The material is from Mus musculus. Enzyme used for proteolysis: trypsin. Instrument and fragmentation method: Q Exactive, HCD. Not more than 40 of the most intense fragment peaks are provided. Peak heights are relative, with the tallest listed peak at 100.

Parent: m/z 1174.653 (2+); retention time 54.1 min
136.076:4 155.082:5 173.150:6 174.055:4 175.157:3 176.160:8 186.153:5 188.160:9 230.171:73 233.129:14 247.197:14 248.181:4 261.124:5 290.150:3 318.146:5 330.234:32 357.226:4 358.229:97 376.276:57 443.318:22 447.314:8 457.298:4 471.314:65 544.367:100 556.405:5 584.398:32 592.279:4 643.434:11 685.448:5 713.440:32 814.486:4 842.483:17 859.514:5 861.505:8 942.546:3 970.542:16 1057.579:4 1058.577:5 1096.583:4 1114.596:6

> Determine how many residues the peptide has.
A total of 16 residues.

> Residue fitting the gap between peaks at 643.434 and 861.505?
It works out to 218.071, which fits tryptophan (W) with dioxidation (residue mass 218.069).

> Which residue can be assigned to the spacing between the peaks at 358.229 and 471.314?
Gap: 113.085 | Match: leucine or isoleucine (L/I) | Residue mass: 113.084

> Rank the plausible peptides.
(tmt)-QIIEEQSGPYIW(diox)VPAK(tmt), 90%

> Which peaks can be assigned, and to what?
ion	m/z
imm. Y	136.076
int GP	155.082
cleaved tag	230.171
int PY-CO	233.129
int PY	261.124
int W(diox)V-CO	290.150
int W(diox)V	318.146
a1	330.234
b1	358.229
y1	376.276
a2	443.318
y2	447.314
b2	471.314
y3	544.367
a3	556.405
b3	584.398
int PYIW(diox)	592.279
y4	643.434
a4	685.448
b4	713.440
a5	814.486
b5	842.483
y5	861.505
a6	942.546
b6	970.542
b7	1057.579
b7 isotope	1058.577
b8-H2O	1096.583
b8	1114.596

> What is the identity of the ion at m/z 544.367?
m/z 544.367 is assigned as y3, that is, the last 3 residues (PAK), charge 1+.